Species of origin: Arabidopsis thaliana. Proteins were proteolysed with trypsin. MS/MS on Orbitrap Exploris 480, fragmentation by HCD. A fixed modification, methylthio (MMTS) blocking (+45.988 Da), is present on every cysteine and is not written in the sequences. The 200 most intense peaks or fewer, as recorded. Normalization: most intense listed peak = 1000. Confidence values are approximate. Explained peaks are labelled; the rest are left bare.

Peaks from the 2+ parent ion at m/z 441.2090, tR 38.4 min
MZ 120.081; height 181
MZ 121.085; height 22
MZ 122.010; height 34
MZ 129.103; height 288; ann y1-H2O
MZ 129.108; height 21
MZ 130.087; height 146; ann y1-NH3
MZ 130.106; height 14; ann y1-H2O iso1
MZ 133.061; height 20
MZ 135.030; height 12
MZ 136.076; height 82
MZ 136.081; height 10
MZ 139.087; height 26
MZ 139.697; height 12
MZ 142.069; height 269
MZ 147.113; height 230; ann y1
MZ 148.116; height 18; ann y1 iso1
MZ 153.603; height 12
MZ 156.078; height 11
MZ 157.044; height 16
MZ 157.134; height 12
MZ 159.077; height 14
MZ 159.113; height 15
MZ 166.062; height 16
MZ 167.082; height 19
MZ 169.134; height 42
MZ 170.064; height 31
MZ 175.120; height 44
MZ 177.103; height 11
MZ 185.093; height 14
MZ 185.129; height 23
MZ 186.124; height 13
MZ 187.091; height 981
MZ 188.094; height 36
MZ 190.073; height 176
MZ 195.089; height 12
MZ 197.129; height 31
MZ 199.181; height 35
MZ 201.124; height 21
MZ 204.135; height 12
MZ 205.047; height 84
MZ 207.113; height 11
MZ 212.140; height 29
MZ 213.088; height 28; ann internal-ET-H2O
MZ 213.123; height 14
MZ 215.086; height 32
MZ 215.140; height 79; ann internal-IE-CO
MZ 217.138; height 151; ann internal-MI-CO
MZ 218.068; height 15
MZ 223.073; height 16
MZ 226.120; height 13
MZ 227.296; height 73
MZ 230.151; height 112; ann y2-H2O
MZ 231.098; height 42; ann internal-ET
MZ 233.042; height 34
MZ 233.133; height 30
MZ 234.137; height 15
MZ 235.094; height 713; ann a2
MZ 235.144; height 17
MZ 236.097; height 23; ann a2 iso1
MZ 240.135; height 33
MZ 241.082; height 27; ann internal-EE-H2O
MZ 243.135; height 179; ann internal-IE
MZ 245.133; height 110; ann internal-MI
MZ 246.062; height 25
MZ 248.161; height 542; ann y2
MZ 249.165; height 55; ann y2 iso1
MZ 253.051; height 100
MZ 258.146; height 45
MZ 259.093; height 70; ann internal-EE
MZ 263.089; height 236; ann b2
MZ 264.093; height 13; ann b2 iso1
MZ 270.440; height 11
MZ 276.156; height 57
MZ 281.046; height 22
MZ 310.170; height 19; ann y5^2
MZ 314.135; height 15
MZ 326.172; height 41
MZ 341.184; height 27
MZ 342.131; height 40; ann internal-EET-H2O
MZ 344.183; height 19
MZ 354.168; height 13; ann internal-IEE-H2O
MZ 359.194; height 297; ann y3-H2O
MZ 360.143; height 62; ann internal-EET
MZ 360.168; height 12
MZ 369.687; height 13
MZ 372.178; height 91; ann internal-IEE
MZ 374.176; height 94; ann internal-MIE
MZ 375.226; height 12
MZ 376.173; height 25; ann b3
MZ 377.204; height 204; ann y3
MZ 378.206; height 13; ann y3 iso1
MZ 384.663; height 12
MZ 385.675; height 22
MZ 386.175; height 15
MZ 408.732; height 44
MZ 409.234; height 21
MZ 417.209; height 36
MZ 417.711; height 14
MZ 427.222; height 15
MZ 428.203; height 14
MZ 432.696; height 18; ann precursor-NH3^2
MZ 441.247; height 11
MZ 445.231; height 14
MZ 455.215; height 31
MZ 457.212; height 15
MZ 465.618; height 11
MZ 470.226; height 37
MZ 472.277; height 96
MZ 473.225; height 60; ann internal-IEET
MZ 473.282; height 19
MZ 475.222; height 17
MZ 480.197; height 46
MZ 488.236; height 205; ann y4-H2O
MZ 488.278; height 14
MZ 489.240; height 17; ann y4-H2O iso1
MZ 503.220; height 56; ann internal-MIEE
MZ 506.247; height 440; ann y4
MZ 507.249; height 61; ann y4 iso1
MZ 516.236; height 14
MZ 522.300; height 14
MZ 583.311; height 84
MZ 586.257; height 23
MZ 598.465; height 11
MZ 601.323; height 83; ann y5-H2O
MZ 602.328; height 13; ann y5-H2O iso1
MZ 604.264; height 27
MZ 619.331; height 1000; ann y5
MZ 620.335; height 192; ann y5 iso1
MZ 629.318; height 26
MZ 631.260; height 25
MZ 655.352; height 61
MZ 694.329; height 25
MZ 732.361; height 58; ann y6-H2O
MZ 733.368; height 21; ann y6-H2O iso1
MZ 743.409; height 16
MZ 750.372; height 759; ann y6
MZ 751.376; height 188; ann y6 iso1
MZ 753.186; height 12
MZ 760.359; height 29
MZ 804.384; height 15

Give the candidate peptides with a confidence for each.
MMIEETK, 99%

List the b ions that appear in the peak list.
b2 and b3.